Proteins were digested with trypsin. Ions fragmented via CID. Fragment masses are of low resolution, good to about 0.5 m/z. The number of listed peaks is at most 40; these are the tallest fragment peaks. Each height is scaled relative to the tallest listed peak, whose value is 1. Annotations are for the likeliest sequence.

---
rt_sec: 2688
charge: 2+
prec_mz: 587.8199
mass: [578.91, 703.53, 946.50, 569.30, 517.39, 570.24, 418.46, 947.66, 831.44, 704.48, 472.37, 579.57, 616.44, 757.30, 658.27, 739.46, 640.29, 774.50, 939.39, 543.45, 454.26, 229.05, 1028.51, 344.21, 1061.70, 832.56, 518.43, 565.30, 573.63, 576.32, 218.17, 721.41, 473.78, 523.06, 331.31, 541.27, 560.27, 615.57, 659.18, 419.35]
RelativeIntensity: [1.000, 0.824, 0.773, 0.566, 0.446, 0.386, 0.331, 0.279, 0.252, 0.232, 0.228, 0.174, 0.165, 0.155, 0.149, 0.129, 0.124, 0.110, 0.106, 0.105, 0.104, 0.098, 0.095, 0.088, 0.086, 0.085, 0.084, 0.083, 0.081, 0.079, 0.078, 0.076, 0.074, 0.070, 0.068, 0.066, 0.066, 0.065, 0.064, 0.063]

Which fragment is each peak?
218.17 = y2; 331.31 = y3; 418.46 = y4; 517.39 = y5; 616.44 = y6; 703.53 = y7; 774.50 = y8; 831.44 = y9; 946.50 = y10; 473.78 = y10 2+; 1061.70 = y11; 229.05 = b2; 344.21 = b3; 472.37 = b5; 658.27 = b7; 757.30 = b8; 1028.51 = b11; 454.26 = b5-H2O; 541.27 = b6-H2O; 640.29 = b7-H2O; 739.46 = b8-H2O; 939.39 = b10-H2O; 578.91 = precursor-H2O 2+; 419.35 = y4 13C; 518.43 = y5 13C; 659.18 = b7 13C; 704.48 = y7 13C; 832.56 = y9 13C; 947.66 = y10 13C

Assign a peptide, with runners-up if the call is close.
LDDGASVVSIAK
Posterior probability: 0.99

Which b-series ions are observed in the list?
b2, b3, b5, b7, b8 and b11.

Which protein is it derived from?
DNA gyrase subunit A (gyrA, A0A1M6C5E6, Butyrivibrio fibrisolvens), residues 822 to 833.

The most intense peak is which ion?
The ion observed at m/z 578.91 is precursor-H2O 2+. It represents the whole peptide after loss of water.

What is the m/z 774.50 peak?
m/z 774.50, ion y8, the last 8 residues (ASVVSIAK), charge 1+.